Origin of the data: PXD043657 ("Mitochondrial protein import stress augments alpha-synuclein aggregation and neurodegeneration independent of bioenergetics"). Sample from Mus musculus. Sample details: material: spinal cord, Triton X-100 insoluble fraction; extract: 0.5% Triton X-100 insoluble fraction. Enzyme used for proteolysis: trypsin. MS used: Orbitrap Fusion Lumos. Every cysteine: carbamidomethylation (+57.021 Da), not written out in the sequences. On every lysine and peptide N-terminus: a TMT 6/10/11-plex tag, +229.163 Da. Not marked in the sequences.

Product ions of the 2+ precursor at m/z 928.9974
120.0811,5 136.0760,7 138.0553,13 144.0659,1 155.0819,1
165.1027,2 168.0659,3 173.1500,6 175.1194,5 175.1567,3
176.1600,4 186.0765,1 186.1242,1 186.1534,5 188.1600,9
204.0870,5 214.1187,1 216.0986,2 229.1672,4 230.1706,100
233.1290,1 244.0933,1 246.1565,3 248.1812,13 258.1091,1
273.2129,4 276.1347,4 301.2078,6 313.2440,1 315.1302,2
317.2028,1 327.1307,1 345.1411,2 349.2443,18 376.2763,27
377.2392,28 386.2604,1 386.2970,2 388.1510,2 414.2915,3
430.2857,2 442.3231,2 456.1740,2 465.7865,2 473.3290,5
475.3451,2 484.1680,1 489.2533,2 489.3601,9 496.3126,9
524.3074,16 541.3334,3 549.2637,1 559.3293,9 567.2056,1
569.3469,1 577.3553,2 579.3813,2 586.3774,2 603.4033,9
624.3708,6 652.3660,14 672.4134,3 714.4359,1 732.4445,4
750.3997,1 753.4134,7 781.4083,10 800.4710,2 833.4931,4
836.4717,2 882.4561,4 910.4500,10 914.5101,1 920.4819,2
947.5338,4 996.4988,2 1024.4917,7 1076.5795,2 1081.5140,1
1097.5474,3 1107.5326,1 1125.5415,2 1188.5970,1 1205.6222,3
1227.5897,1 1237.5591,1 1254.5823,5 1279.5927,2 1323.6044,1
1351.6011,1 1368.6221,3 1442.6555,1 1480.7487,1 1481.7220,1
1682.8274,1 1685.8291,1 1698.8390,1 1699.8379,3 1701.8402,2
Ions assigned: 376.2763 [y1] | 489.3601 [y2] | 603.4033 [y3] | 732.4445 [y4] | 833.4931 [y5] | 947.5338 [y6] | 1076.5795 [y7] | 1205.6222 [y8] | 1480.7487 [y10] | 377.2392 [b1] | 524.3074 [b2] | 652.3660 [b3] | 781.4083 [b4] | 910.4500 [b5] | 1024.4917 [b6] | 1125.5415 [b7] | 1254.5823 [b8] | 1368.6221 [b9] | 1481.7220 [b10] | 586.3774 [y3-17] | 714.4359 [y4-18] | 1188.5970 [y8-17] | 1107.5326 [b7-18] | 1237.5591 [b8-17] | 1351.6011 [b9-17] | 349.2443 [a1] | 496.3126 [a2] | 624.3708 [a3] | 753.4134 [a4] | 882.4561 [a5] | 996.4988 [a6] | 1097.5474 [a7] | 920.4819 [parent-17^2] | 216.0986 [internal NT] | 244.0933 [internal EN] | 258.1091 [internal QE] | 276.1347 [internal FQ] | 327.1307 [internal ENT-18] | 345.1411 [internal ENT] | 120.0811 [imm(F)] | 230.1706 [tag ion]
Plausible peptides: {"FFQEENTENLK": 0.99}
Error: +4.3 ppm
Explained intensity: 66%
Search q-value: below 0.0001
Source protein: 26S proteasome non-ATPase regulatory subunit 12 (Psmd12, Q9D8W5)
Organism: Mus musculus
Residues whose order the peaks leave open: none